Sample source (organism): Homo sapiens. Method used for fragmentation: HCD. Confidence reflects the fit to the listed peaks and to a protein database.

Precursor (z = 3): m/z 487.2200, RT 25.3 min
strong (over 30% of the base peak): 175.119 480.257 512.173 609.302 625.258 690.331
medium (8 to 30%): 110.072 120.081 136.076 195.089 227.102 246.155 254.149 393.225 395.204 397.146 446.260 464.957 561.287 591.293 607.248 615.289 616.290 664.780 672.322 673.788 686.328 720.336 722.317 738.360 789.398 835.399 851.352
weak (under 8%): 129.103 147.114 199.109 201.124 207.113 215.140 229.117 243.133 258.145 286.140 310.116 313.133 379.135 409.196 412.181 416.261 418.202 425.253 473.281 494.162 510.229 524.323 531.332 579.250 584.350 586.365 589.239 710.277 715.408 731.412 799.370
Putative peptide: LDGHSDPEESFAR (confidence 0.99)
Modifications: none
Molecular formula: C61H90N18O24
Explained intensity: 59%
Backbone bonds with an ion: 11 of 12
Observed mass: 1458.638 Da
Fragment assignments:
110.072 imm(H)
120.081 imm(F)
175.119 y1
195.089 int(GH)
199.109 int(PE-CO)
201.124 a2
227.102 int(PE)
229.117 b2
246.155 y2
258.145 a3
286.140 b3
310.116 int(DGH)
313.133 b6++
393.225 y3
397.146 int(DGHS)
409.196 y7-H2O++
418.202 y7++
480.257 y4
510.229 b5
579.250 y10-NH3++
591.293 y5-H2O
607.248 b6-H2O
609.302 y5
625.258 b6
664.780 y12-H2O++
673.788 y12++
720.336 y6-H2O
722.317 b7
835.399 y7
851.352 b8